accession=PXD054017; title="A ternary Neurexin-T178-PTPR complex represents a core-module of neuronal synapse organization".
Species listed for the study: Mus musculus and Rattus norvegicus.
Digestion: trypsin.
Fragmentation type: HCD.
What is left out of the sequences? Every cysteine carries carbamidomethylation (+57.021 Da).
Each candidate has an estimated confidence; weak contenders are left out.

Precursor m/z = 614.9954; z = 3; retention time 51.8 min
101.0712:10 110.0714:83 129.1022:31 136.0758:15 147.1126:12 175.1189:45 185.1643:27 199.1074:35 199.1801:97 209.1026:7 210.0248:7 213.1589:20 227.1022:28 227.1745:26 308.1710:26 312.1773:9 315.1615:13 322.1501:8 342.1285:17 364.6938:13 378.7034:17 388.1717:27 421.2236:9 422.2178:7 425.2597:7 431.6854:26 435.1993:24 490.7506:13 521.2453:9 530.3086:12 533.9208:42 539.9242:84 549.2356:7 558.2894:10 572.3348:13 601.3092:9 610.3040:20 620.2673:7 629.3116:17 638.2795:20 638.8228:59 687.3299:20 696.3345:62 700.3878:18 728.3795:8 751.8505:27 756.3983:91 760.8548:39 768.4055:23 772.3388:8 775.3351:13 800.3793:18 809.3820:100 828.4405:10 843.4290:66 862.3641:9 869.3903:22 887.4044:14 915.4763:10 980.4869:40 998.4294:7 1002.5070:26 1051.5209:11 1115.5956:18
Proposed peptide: VAHPSHVLSSQQFLHR
How sure: confident, 99%
Runners-up: -
Mods: none | Error: -0.3 ppm | Share of listed intensity explained: 24% | Neutral mass: 1841.964 Da
Interpreted peaks:
101.0712 imm. Q
110.0714 imm. H
175.1189 y1
308.1710 b3
312.1773 y2
315.1615 b6^2
322.1501 internal HPS
364.6938 b7^2
421.2236 internal PSHV
425.2597 y3
558.2894 y14^3
572.3348 y4
601.3092 a6
629.3116 b6
700.3878 y5
728.3795 b7
768.4055 y13^2
828.4405 y6
915.4763 y7
1002.5070 y8
1115.5956 y9
Further peaks fit a co-eluting peptide: LIPEDGPAAHSPEQVQR/3 at m/z 615.31, with b2 227.1745, y4 530.3086, y6 756.3983, y7 843.4290, y8 980.4869, y9 1051.5209